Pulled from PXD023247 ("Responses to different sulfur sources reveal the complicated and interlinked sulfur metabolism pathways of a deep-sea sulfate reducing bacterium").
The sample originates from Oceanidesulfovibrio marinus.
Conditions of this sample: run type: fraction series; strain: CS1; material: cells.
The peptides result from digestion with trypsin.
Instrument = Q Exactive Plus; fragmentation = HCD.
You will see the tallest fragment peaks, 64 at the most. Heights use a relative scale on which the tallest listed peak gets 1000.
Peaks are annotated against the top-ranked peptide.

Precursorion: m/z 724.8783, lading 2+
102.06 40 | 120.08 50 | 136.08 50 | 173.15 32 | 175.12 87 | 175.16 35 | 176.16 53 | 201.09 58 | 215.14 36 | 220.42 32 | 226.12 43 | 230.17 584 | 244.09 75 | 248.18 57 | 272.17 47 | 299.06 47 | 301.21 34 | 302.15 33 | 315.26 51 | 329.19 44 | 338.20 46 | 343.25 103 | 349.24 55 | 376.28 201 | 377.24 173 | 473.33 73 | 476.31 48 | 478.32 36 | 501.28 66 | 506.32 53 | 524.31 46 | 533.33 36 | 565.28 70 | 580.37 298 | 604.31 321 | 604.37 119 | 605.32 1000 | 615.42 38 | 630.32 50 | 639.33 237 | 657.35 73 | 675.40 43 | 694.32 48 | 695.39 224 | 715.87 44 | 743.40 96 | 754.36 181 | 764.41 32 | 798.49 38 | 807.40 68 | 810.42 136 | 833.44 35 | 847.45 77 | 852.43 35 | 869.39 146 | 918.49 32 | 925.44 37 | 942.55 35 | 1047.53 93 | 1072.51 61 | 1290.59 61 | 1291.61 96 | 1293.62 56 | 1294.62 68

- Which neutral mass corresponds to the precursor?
  First m/z − 1.00728, then × 2: 1447.742 Da.

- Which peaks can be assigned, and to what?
  376.28 y1
580.37 y3
695.39 y4
810.42 y5
925.44 y6
1072.51 y7
377.24 b1
524.31 b2
639.33 b3
754.36 b4
869.39 b5
506.32 y2-NH3
349.24 a1
715.87 parent-H2O++
120.08 immonium F
230.17 tag ion

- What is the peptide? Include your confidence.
  (tmt)-FFDN(deam)DGFK(tmt), secure, 99%

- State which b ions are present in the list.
  b1, b2, b3, b4 and b5.

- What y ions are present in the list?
  y1, y3, y4, y5, y6 and y7.

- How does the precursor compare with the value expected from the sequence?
  The m/z calculates to 724.8767, so the error is +2.2 ppm.